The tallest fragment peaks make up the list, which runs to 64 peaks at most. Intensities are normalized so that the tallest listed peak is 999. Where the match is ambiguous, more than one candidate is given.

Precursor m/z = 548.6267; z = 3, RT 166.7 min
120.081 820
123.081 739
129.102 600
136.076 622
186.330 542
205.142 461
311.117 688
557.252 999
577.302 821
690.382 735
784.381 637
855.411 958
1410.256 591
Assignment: [+42.0106]-HMVFLGGAVLADIMK
Posterior probability: 30%
Precursor neutral mass: 1642.858 Da
Peak annotations: {"y5": 577.302, "y6": 690.382, "b2": 311.117, "b4": 557.252, "b7": 784.381, "b8": 855.411, "y1-H2O": 129.102, "immonium F": 120.081}

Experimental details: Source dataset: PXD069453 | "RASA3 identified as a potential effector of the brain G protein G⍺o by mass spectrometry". Sampled organism(s): Mus musculus. The sample: material: whole brain lysate immunoprecipitate; treatment: anti-Gαo IP, GDP; dose: 100 µM nucleotide; extract: gel plug in-gel tryptic digest. Proteolysis: trypsin. Acquisition was done on Q Exactive Plus.